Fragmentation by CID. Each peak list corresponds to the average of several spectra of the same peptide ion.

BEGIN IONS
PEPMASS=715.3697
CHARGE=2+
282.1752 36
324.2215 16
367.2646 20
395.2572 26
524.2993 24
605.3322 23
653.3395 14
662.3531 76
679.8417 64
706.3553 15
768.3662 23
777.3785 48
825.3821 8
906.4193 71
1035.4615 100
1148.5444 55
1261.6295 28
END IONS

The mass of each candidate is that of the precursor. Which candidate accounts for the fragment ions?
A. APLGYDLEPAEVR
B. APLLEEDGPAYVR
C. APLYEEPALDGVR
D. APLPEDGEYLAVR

Selected: B, APLLEEDGPAYVR.

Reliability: very strong
Fragment matches: y_5 605.3322 | y_6 662.3531 | y_7 777.3785 | y_8 906.4193 | y_9 1035.4615 | y_10 1148.5444 | y_11 1261.6295 | y_12 2+ 679.8417 | b_3 282.1752 | b_4 395.2572 | b_5 524.2993 | b_6 653.3395 | b_7 768.3662 | b_8 825.3821 | a_4 367.2646 | precursor-H2O 2+ 706.3553 | int PLL 324.2215